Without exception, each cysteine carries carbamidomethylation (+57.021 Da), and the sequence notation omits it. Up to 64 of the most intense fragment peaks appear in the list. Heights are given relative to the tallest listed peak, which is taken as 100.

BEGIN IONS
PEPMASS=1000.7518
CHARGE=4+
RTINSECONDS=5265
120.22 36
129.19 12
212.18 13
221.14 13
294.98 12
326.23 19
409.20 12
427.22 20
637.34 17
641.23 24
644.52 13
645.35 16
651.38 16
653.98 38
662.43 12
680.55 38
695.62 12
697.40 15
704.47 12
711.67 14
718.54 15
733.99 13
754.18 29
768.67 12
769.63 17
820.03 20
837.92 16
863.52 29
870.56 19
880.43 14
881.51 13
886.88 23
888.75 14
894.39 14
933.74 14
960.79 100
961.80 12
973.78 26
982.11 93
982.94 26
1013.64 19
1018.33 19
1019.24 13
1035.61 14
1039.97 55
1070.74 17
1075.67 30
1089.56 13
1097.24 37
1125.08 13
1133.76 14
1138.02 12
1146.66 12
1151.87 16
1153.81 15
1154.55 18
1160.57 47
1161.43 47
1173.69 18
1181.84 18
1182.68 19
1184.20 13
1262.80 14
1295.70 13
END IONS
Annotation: y11 1295.70 | y16^2 933.74 | y17^2 +P 982.11 | y18^2 +D 1039.97 | y19^2 +D 1097.24 | y20^2 +L 1153.81 | y20^3 769.63 | b2 +MY 294.98 | b7 880.43 | b11^2 653.98 | y8-H2O 863.52 | y9-NH3 1035.61 | b21-H2O^2 1138.02 | immonium F 120.22
Candidates:
- MYIHTSFPNNTFALGLDDPGTILWQDK(carb)PKQNPAAR, very weak

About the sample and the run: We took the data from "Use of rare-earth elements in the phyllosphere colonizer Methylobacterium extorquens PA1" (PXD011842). This one is from Methylorubrum extorquens PA1. Sample conditions: strain: PA1; material: bacterial cells. The peptides result from digestion with trypsin. Spectra were acquired by HCD fragmentation; the instrument was Orbitrap Fusion. Fragment masses are of low resolution, good to about 0.5 m/z.